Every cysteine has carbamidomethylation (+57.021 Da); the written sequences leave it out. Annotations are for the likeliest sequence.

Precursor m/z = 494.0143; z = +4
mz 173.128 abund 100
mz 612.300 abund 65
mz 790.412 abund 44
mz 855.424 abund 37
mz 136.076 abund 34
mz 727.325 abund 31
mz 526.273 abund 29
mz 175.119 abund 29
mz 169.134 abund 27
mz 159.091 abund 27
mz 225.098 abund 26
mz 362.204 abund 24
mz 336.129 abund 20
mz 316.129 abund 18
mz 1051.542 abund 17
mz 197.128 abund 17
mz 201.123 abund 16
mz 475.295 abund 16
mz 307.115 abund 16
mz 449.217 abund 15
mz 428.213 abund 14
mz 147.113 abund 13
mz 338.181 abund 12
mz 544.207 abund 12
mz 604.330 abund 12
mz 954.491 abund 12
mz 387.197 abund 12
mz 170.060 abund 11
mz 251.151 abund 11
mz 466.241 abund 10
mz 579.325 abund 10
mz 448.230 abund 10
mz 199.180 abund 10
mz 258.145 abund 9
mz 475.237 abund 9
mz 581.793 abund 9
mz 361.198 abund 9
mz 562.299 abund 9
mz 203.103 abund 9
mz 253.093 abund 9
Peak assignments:
- 175.12: y1
- 361.20: y2
- 475.24: y3
- 612.30: y4
- 727.33: y5
- 855.42: y6
- 428.21: y6²⁺
- 954.49: y7
- 1051.54: y8
- 526.27: y8²⁺
- 466.24: b4
- 579.33: b5
- 581.79: y9-H2O²⁺
- 448.23: b4-H2O
- 449.22: b4-NH3
- 562.30: b5-NH3
- 169.13: int PV-CO
- 197.13: int PV
- 225.10: int SH
- 251.15: int HL
- 253.09: int DH
- 338.18: int SHL
- 159.09: Imm-W
Leading candidate: LQSHLLTEPVKDHNWR [0.99]
Modifications: none | Molecular formula: C88H137N27O25 | Monoisotopic mass: 1972.0279 Da | Error: +0.1 ppm | Intensity explained: 54% | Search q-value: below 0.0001 | Protein: Tripartite motif-containing protein 16 (TRIM16, O95361) | Position in protein: 114-129 | Species: Homo sapiens | Precursor neutral mass: 1972.028 Da

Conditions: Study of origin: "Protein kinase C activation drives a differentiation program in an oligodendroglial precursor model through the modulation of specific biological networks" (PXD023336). The sample was taken from Homo sapiens. Whole-cell protein extraction, FASP digestion with trypsin, C18 desalting; nanoLC C18 with 2 h gradient, Q Exactive top-10 DDA, MaxQuant label-free quantification (MaxLFQ). Conditions of this sample: strain: MO3.13 oligodendroglial cell line; material: cells; treatment: untreated control; medium: DMEM high glucose with 10% FBS. The digesting enzyme was trypsin. Tandem mass spectra were obtained on Q Exactive by means of HCD fragmentation.